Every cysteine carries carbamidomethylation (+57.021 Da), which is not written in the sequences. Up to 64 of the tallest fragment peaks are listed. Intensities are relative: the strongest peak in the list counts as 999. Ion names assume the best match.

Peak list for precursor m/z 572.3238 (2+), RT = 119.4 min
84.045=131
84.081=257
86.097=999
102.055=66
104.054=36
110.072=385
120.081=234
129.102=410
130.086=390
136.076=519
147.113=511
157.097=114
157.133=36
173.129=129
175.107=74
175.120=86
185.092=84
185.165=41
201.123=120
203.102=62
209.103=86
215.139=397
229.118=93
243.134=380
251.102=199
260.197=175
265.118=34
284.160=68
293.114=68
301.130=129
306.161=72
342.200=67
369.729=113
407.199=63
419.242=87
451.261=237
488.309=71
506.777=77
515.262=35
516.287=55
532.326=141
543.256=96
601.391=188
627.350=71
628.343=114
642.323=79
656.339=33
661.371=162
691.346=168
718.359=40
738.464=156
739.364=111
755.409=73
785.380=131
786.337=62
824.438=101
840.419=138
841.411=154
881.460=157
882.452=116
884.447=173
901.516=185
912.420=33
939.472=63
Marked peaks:
y1 147.113
y2 260.197
y4 488.309
y5 601.391
y6^2+ 369.729
y7 901.516
y7^2+ 451.261
b2 243.134
b4 543.256
b5 656.339
b6 785.380
b7 884.447
y1-H2O 129.102
y1-NH3 130.086
y8-H2O^2+ 506.777
a2 215.139
a4 515.262
a5 628.343
int EV-CO 201.123
int EV 229.118
int EY-CO 265.118
int EY 293.114
int YH 301.130
int LEV 342.200
immonium E-H2O 84.045
immonium K-NH3 84.081
immonium L/I 86.097
immonium E 102.055
immonium H 110.072
immonium Y 136.076
Candidates:
- LEYHLEVLK: 99%
PTMs: none
Calculated mass: 1142.6336 Da
Precursor mass error: -0.4 ppm
Bond coverage: 7 of 8
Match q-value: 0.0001
Measured neutral mass: 1142.633 Da
Residues whose order the peaks leave open: L1-E2

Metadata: The sample: organism: Helicobacter pylori. Proteins were cut into peptides with trypsin.